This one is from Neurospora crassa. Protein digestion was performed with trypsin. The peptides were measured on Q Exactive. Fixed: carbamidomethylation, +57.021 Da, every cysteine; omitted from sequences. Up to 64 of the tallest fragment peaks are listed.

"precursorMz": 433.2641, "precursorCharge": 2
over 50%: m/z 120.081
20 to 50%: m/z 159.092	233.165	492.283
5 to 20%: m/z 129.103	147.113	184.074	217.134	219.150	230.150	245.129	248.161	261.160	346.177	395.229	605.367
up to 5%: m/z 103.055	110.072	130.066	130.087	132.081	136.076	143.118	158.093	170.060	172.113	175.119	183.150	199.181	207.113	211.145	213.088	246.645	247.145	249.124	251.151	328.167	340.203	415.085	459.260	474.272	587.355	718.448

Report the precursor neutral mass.
864.514 Da, obtained as 2 × (m/z − 1.00728).

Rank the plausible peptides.
FLLPFTK (0.99)

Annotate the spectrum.
  120.081 immonium F
  129.103 y1-H2O+
  130.087 y1-NH3+
  147.113 y1+
  183.150 int LP-CO
  211.145 int LP
  217.134 int PF-CO
  230.150 y2-H2O+
  233.165 a2+
  245.129 int PF
  246.645 y4++
  248.161 y2+
  249.124 int FT
  261.160 b2+
  328.167 int PFT-H2O
  346.177 int PFT
  395.229 y3+
  459.260 int LPFT
  474.272 y4-H2O+
  492.283 y4+
  587.355 y5-H2O+
  605.367 y5+
  718.448 y6+